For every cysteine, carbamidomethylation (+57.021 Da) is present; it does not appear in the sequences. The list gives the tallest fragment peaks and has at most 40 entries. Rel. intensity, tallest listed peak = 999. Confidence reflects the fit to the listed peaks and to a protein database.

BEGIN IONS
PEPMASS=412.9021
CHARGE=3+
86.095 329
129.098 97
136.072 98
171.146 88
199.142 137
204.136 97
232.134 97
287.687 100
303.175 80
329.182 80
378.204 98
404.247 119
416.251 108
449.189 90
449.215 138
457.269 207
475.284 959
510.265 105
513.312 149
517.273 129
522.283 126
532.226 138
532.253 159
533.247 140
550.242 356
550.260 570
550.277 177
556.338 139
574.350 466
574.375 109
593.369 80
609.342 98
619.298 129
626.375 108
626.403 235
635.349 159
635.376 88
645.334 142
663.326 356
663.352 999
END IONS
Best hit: RYETLVGTIGK
Confidence in the match: very high, 99%
Formula: C55H93N15O17
Calculated monoisotopic mass: 1235.6874 Da
Precursor mass error: -2.4 ppm
Matched intensity: 56%
Backbone bonds with an ion: 5 of 10
Neutral mass: 1235.684 Da
Residues whose order the peaks leave open: R1-E3, G7-I9, G10-K11
Explained peaks: 663.35 = b5; 475.28 = y5; 550.26 = b4; 574.35 = y6; 86.10 = immonium L/I; 457.27 = y5-H2O; 532.25 = b4-H2O; 635.35 = a5; 645.33 = b5-H2O; 556.34 = y6-H2O; 449.22 = b3; 287.69 = y6²⁺; 204.14 = y2; 329.18 = internal-GTIG

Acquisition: The specimen is from Homo sapiens. Experimental condition: strain: 201B7 induced pluripotent stem cell line (passage 32); material: cell lysate tryptic digest. The digestion used trypsin. These spectra were measured on TripleTOF 5600.